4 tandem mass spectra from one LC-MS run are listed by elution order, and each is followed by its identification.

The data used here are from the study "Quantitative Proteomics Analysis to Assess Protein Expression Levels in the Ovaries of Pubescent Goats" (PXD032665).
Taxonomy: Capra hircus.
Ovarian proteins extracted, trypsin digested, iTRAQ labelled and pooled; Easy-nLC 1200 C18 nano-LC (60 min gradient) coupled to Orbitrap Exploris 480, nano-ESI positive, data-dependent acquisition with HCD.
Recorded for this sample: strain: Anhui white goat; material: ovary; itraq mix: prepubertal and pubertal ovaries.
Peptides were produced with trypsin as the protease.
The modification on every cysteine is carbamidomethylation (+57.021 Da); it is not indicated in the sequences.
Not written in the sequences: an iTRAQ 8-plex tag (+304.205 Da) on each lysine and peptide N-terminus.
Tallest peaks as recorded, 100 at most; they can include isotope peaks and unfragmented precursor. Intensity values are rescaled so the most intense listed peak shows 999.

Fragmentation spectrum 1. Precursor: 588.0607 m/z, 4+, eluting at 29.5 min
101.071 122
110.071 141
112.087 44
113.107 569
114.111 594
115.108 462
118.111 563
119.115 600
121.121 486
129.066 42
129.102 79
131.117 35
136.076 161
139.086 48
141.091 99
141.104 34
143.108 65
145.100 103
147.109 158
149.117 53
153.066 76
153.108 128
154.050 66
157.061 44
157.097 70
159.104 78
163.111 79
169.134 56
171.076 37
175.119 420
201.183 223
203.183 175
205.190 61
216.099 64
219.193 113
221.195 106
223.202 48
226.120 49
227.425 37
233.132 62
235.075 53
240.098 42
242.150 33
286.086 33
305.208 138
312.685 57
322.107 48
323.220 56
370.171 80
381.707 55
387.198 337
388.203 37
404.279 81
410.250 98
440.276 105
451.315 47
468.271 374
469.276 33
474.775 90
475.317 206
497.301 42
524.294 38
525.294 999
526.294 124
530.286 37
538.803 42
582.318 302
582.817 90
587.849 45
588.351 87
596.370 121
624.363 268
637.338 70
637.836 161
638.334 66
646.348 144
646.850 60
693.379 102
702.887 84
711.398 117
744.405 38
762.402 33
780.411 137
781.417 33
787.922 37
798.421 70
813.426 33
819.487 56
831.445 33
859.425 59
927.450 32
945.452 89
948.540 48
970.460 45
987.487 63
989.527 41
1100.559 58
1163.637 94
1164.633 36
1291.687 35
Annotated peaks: 175.119 (y1 +R) | 387.198 (y3 +PD) | 819.487 (y4 +K) | 410.250 (y4^2) | 948.540 (y5 +E) | 474.775 (y5^2) | 538.803 (y6^2 +Q) | 1163.637 (y7 +S) | 582.318 (y7^2) | 1291.687 (y8 +Q) | 646.348 (y8^2) | 702.887 (y9^2 +I) | 468.271 (b1 +Y) | 525.294 (b2 +G) | 624.363 (b3 +V) | 711.398 (b4 +S) | 798.421 (b5 +S) | 945.452 (b6 +M(ox)) | 370.171 (y3-NH3) | 530.286 (y6-NH3^2) | 637.338 (y8-H2O^2) | 637.836 (y8-NH3^2) | 693.379 (b4-H2O) | 780.411 (b5-H2O) | 927.450 (b6-H2O) | 440.276 (a1) | 497.301 (a2) | 596.370 (a3) | 129.102 (internal GV-CO) | 157.097 (internal GV) | 216.099 (internal QS) | 235.075 (internal SM(ox)) | 242.150 (internal IQ) | 322.107 (internal SSM(ox)) | 101.071 (imm. Q) | 112.087 (imm. R-NH3) | 136.076 (imm. Y) | 113.107 (reporter ion) | 114.111 (reporter ion) | 115.108 (reporter ion) | 118.111 (reporter ion) | 119.115 (reporter ion) | 121.121 (reporter ion) | 388.203 (y3 M+1) | 469.276 (b1 M+1) | 526.294 (b2 M+1) | 582.817 (y7^2 M+1) | 638.334 (y8-NH3^2 M+1) | 646.850 (y8^2 M+1) | 781.417 (b5-H2O M+1) | 1164.633 (y7 M+1)
Interpretation: YGVSSM(ox)IQSQEKPDR
Est. probability: 99%
Order taken from the database: P13-D14

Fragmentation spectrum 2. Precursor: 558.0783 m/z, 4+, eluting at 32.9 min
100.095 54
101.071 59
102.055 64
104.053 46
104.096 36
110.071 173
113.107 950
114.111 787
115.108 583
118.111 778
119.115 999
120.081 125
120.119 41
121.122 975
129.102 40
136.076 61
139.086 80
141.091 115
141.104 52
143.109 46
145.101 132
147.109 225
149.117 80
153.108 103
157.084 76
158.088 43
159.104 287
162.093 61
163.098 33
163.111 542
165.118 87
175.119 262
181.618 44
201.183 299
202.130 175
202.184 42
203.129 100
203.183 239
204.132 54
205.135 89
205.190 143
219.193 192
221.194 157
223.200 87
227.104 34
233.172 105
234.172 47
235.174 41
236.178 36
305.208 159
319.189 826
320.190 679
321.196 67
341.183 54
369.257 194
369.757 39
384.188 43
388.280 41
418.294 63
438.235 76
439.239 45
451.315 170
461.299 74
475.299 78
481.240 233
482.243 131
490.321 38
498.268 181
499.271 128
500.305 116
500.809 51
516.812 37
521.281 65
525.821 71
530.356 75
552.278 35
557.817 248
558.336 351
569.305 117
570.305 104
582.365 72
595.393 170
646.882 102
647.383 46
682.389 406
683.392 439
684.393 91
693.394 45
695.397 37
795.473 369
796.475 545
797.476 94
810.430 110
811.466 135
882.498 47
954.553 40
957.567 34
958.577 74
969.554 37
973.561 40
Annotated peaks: 451.315 (y1 +K) | 582.365 (y2 +M) | 369.257 (b1^2 +K) | 475.299 (b3^2 +PD) | 525.821 (b4^2 +T) | 646.882 (b6^2 +IE) | 693.394 (y3-NH3) | 516.812 (b4-H2O^2) | 101.071 (imm. Q) | 102.055 (imm. E) | 104.053 (imm. M) | 305.208 (whole tag) | 113.107 (reporter ion) | 114.111 (reporter ion) | 115.108 (reporter ion) | 118.111 (reporter ion) | 119.115 (reporter ion) | 120.119 (reporter ion) | 121.122 (reporter ion) | 369.757 (b1^2 M+1) | 647.383 (b6^2 M+1)
Interpretation: KPDTIEVQQMK
Est. probability: 90%
Order taken from the database: P2-D3, I5-E6, V7-Q9

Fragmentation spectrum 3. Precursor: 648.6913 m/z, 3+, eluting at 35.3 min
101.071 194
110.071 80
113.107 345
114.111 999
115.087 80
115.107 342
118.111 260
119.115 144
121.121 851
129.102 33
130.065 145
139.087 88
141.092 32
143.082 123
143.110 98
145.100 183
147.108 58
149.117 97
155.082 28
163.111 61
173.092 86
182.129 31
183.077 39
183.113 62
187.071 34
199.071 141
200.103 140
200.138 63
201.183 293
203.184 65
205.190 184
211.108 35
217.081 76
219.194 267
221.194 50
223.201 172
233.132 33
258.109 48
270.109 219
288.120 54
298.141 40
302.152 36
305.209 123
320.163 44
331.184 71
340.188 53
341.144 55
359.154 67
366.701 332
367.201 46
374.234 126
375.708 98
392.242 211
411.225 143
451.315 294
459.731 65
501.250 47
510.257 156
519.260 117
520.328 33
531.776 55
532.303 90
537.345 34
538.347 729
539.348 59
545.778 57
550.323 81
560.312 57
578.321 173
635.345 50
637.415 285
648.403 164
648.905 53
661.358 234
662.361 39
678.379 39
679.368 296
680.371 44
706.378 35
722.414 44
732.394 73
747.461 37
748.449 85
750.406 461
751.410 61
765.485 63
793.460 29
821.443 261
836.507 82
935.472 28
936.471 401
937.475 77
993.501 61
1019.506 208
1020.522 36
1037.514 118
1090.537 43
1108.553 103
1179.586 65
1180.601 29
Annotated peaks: 451.315 (y1 +K) | 538.347 (y2 +S) | 637.415 (y3 +V) | 836.507 (y5 +AQ) | 392.242 (b1 +S) | 578.321 (b2 +W) | 679.368 (b3 +T) | 750.406 (b4 +A) | 821.443 (b5 +A) | 936.471 (b6 +D) | 1037.514 (b7 +T) | 1108.553 (b8 +A) | 1179.586 (b9 +A) | 747.461 (y4-H2O) | 748.449 (y4-NH3) | 374.234 (y4-H2O^2) | 560.312 (b2-H2O) | 661.358 (b3-H2O) | 732.394 (b4-H2O) | 1019.506 (b7-H2O) | 1090.537 (b8-H2O) | 550.323 (a2) | 722.414 (a4) | 115.087 (internal AA-CO) | 143.082 (internal AA) | 155.082 (internal TA-H2O) | 173.092 (internal TA) | 187.071 (internal AD) | 199.071 (internal DT-H2O) | 200.103 (internal AQ) | 217.081 (internal DT) | 258.109 (internal AAD) | 270.109 (internal ADT-H2O) | 288.120 (internal ADT) | 359.154 (internal TAAD) | 101.071 (imm. Q) | 305.209 (whole tag) | 113.107 (reporter ion) | 114.111 (reporter ion) | 115.107 (reporter ion) | 118.111 (reporter ion) | 119.115 (reporter ion) | 121.121 (reporter ion) | 539.348 (y2 M+1) | 662.361 (b3-H2O M+1) | 680.371 (b3 M+1) | 751.410 (b4 M+1) | 937.475 (b6 M+1)
Interpretation: SWTAADTAAQVSK
Est. probability: 99%
Order taken from the database: none

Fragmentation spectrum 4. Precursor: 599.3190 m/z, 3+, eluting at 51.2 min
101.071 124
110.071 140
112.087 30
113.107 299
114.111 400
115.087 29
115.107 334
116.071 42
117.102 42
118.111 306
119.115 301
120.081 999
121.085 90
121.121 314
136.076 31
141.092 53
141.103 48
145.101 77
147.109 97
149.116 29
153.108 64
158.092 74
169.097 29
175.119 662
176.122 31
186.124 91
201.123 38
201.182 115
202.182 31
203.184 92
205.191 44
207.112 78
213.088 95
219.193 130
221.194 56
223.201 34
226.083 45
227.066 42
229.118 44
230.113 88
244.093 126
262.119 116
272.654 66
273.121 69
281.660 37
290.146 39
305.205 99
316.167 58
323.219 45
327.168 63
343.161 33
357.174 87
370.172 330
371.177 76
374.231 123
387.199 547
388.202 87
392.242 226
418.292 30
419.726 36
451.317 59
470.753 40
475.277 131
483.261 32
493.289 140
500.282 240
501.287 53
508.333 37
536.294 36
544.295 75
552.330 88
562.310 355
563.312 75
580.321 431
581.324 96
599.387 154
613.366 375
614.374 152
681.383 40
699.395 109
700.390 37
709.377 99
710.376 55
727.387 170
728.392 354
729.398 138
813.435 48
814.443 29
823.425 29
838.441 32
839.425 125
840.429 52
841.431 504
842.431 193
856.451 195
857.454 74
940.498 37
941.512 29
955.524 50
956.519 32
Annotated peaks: 175.119 (y1 +R) | 290.146 (y2 +D) | 387.199 (y3 +P) | 500.282 (y4 +L) | 613.366 (y5 +L) | 728.392 (y6 +D) | 856.451 (y7 +Q) | 955.524 (y8 +V) | 392.242 (b1 +S) | 493.289 (b2 +T) | 580.321 (b3 +S) | 727.387 (b4 +F) | 841.431 (b5 +N) | 940.498 (b6 +V) | 158.092 (y1-NH3) | 273.121 (y2-NH3) | 370.172 (y3-NH3) | 483.261 (y4-NH3) | 838.441 (y7-H2O) | 839.425 (y7-NH3) | 419.726 (y7-H2O^2) | 475.277 (b2-H2O) | 562.310 (b3-H2O) | 709.377 (b4-H2O) | 823.425 (b5-H2O) | 552.330 (a3) | 699.395 (a4) | 813.435 (a5) | 201.123 (internal DL-CO) | 213.088 (internal PD) | 229.118 (internal DL) | 244.093 (internal QD) | 262.119 (internal FN) | 343.161 (internal VQD) | 357.174 (internal QDL) | 101.071 (imm. Q) | 112.087 (imm. R-NH3) | 113.107 (reporter ion) | 114.111 (reporter ion) | 115.107 (reporter ion) | 117.102 (reporter ion) | 118.111 (reporter ion) | 119.115 (reporter ion) | 121.121 (reporter ion) | 176.122 (y1 M+1) | 371.177 (y3-NH3 M+1) | 388.202 (y3 M+1) | 501.287 (y4 M+1) | 563.312 (b3-H2O M+1) | 581.324 (b3 M+1) | 614.374 (y5 M+1) | 710.376 (b4-H2O M+1) | 729.398 (y6 M+1) | 814.443 (a5 M+1) | 840.429 (y7-NH3 M+1) | 842.431 (b5 M+1) | 857.454 (y7 M+1)
Interpretation: STSFNVQDLLPDR
Est. probability: 99%
Protein match: Myosin light chain kinase, smooth muscle (MYLK, A0A452ET89)
Order taken from the database: none